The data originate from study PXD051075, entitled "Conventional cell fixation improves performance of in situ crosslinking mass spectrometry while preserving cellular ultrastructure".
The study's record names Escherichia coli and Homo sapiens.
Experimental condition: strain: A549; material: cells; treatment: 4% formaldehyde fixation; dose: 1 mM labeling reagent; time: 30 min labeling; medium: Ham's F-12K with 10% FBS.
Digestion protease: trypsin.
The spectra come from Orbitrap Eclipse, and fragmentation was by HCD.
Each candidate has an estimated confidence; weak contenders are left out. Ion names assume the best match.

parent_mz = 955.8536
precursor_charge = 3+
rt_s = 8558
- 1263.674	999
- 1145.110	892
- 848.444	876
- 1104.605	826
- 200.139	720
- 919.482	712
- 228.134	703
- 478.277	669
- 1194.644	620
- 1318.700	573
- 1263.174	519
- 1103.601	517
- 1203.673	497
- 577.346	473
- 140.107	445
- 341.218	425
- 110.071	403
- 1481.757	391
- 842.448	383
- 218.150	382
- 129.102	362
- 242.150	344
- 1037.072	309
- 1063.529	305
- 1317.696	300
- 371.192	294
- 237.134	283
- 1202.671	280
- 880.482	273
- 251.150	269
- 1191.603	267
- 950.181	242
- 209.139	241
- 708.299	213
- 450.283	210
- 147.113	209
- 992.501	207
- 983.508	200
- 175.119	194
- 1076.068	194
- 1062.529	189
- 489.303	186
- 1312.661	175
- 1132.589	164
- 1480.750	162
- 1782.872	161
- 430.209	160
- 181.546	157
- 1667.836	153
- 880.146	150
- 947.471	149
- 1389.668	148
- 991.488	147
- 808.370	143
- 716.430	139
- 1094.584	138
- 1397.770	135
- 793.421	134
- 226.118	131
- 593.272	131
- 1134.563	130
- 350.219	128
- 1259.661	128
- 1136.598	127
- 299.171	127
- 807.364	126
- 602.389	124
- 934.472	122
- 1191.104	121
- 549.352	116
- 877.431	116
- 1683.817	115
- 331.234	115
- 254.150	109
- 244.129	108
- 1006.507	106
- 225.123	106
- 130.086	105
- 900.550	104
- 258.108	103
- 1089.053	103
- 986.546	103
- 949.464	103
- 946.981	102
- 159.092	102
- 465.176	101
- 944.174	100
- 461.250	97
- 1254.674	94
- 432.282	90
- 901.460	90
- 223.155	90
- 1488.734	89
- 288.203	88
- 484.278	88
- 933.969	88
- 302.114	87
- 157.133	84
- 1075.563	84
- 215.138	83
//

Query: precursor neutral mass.
2864.539 Da, calculated as (m/z − 1.00728) × 3.

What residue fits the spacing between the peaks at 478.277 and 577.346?
Observed 99.069, residue mass 99.068, matched to valine (V).

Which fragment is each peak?
110.071 [immonium H]; 129.102 [y(1)-H2O]; 130.086 [y(1)-NH3]; 147.113 [y(1)]; 200.139 [a(2)]; 218.150 [y(2)]; 228.134 [b(2)]; 331.234 [y(3)]; 341.218 [b(3)]; 350.219 [internal-LHV]; 432.282 [y(4)]; 450.283 [a(4)]; 461.250 [b(4)-NH3]; 478.277 [b(4)]; 489.303 [y(5)]; 549.352 [a(5)]; 577.346 [b(5)]; 602.389 [y(6)]; 716.430 [y(7)]; 793.421 [b(7)]; 842.448 [y(23)^3+]; 877.431 [b(16)^2+]; 880.146 [y(24)^3+]; 880.482 [y(24)^3+ 13C]; 900.550 [y(8)]; 933.969 [b(17)^2+]; 934.472 [b(17)^2+ 13C]; 950.181 [precursor-NH3^3+]; 983.508 [b(18)^2+]; 986.546 [y(18)^2+]; 1037.072 [y(19)^2+]; 1075.563 [b(19)^2+]; 1076.068 [b(19)^2+ 13C]; 1094.584 [y(20)^2+]; 1132.589 [b(20)^2+]; 1136.598 [y(21)-NH3^2+]; 1145.110 [y(21)^2+]; 1194.644 [y(22)^2+]; 1259.661 [b(23)-NH3^2+]; 1263.174 [y(23)^2+]; 1263.674 [y(23)^2+ 13C]

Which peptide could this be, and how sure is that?
NLLHVTDTGVGMTREELVK[Propionyl]NLGTIAK
Certainty: 90%